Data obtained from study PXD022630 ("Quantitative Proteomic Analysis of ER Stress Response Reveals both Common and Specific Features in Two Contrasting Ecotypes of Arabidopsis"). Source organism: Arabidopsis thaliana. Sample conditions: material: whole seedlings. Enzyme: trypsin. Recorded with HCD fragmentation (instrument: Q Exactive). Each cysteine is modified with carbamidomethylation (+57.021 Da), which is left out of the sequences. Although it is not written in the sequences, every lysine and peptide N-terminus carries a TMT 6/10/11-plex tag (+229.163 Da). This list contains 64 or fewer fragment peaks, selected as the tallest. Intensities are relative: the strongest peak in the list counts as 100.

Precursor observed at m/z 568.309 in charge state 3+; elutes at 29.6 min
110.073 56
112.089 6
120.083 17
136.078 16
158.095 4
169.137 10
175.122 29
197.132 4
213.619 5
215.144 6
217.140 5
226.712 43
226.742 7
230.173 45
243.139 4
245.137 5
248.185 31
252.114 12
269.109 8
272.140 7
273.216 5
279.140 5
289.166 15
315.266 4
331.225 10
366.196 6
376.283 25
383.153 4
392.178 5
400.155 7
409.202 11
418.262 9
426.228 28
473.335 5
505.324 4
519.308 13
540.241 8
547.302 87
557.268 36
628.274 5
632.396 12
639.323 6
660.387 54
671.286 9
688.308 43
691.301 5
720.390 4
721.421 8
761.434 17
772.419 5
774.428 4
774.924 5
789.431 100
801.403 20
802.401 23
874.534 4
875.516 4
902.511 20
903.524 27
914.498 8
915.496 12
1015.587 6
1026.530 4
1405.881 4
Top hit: TSELELLMMHNR (confident)
PTMs: only the fixed ones
Calculated monoisotopic mass: 1701.8745 Da
Intensity explained: 71%
Bonds covered: 11 of 11
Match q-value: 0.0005
Observed mass: 1701.905 Da
Order not shown by the fragments: none
Fragment matches: 789.431 (b5); 547.302 (b3); 110.073 (imm. H); 660.387 (b4); 230.173 (tag ion); 688.308 (y5); 557.268 (y4); 175.122 (y1); 426.228 (y3); 801.403 (y6); 902.511 (b6); 761.434 (a5); 289.166 (y2); 519.308 (a3); 632.396 (a4); 252.114 (internal HN); 409.202 (y3-17); 331.225 (b1); 418.262 (b2); 671.286 (y5-17); 269.109 (internal MH); 540.241 (y4-17); 914.498 (y7); 400.155 (internal MMH); 272.140 (y2-17); 112.089 (imm. R-17); 1015.587 (b7); 215.144 (internal EL-28); 279.140 (y4(2+)); 217.140 (internal LM-28); 213.619 (y3(2+)); 245.137 (internal LM); 243.139 (internal EL); 1026.530 (y8-17); 874.534 (a6); 383.153 (internal MHN); 158.095 (y1-17)